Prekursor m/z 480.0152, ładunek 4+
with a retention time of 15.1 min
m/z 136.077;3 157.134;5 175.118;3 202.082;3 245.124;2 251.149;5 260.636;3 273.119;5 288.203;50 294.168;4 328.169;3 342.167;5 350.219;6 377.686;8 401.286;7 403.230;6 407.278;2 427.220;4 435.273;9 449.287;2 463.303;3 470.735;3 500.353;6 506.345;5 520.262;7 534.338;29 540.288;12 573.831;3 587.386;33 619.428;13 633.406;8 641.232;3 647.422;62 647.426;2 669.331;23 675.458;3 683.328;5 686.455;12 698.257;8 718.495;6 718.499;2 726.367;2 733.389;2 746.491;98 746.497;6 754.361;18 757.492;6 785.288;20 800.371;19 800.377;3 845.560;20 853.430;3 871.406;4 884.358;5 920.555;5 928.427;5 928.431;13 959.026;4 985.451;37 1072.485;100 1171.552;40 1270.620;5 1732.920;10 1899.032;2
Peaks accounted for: y10+ 1072.485; b7+ 746.491; b6+ 647.422; y2+ 288.203; y11+ 1171.552; y9+ 985.451; b5+ 534.338; y5+ 669.331; b8+ 845.560; y6+ 800.371; a6+ 619.428; y8+ 928.431; y4+ 540.288; y16+ 1732.920; b4+ 435.273; a7+ 718.495; y3+ 403.230; internal IHV 350.219; a5+ 506.345; y12+ 1270.620; a2+ 157.134; internal SGGA 273.119; internal IH 251.149; precursor++ 959.026; y7+ 871.406; y1+ 175.118; internal LIHV 463.303; internal SGG 202.082; internal HVLV 449.287; a4+ 407.278
Candidate: ALIHVLVVSGGAMEHDIR, 0.99
Mods: none
Error: +0.8 ppm
Intensity explained: 74%
Source protein: Deoxyhypusine synthase (DHSc, Q38BX0)
Position in protein: 153-170
Observed mass: 1916.032 Da

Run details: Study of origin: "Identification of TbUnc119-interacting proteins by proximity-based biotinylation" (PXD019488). Taxonomy: Trypanosoma brucei. Sample details: strain: procyclic form; material: cells; genotype: N-terminal BioID2 fusion of TbUnc119 (3HA-BioID2-TbUnc119), cumate-inducible; treatment: proximity biotinylation bait: TbUnc119; extract: streptavidin affinity-purified biotinylated proteins, on-bead trypsin digest. Protease used: trypsin. Spectra from TripleTOF 5600.